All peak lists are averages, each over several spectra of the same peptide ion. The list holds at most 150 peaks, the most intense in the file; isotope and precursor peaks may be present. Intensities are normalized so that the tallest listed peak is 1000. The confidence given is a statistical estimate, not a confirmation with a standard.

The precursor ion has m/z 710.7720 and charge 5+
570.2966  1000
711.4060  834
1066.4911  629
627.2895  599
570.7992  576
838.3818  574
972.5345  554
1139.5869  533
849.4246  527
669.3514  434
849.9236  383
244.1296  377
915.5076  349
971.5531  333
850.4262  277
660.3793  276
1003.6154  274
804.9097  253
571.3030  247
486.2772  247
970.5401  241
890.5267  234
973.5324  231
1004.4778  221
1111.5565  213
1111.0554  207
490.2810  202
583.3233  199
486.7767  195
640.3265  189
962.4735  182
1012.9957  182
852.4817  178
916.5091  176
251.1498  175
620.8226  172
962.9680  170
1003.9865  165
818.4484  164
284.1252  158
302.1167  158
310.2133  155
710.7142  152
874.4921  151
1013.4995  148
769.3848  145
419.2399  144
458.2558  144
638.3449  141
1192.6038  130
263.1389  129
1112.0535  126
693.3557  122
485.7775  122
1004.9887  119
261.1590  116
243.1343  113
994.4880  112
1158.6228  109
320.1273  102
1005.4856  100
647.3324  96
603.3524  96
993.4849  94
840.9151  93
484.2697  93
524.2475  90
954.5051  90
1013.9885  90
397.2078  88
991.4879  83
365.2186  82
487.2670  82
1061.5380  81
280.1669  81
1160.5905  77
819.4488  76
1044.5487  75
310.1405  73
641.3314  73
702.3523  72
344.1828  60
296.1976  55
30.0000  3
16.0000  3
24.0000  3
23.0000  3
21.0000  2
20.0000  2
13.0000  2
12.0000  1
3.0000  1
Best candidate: VFIEHNDNFRLPTNPETPVIMIGPGTGIAPFR, probability 0.90
PTMs: none
Elemental formula: C162H249N43O45S
Calculated monoisotopic mass: 3548.8238 Da
Peak assignments:
- 310.2133: internal-PVI
- 419.2399: y3
- 458.2558: y9²⁺
- 490.2810: y4
- 603.3524: y5
- 660.3793: y6
- 693.3557: b11²⁺
- 818.4484: y8
- 819.4488: y8 iso1
- 838.3818: b7-NH3
- 840.9151: b14-NH3²⁺
- 849.4246: b14²⁺
- 849.9236: b14²⁺ iso1
- 850.4262: b14²⁺ iso2
- 915.5076: y9
- 916.5091: y9 iso1
- 954.5051: y10-H2O
- 962.4735: b16²⁺
- 962.9680: b16²⁺ iso1
- 972.5345: y10
- 973.5324: y10 iso1
- 1003.9865: b17-H2O²⁺
- 1004.4778: b17-NH3²⁺
- 1004.9887: b17-NH3²⁺ iso1
- 1005.4856: b17-NH3²⁺ iso2
- 1012.9957: b17²⁺
- 1013.4995: b17²⁺ iso1
- 1013.9885: b17²⁺ iso2
- 1044.5487: b29³⁺
- 1061.5380: b18²⁺
- 1111.0554: b19²⁺
- 1111.5565: b19²⁺ iso1
- 1112.0535: b19²⁺ iso2
- 1139.5869: y22²⁺
- 1158.6228: b20-H2O²⁺

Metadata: The sample is from Escherichia coli. Acquired with HCD fragmentation.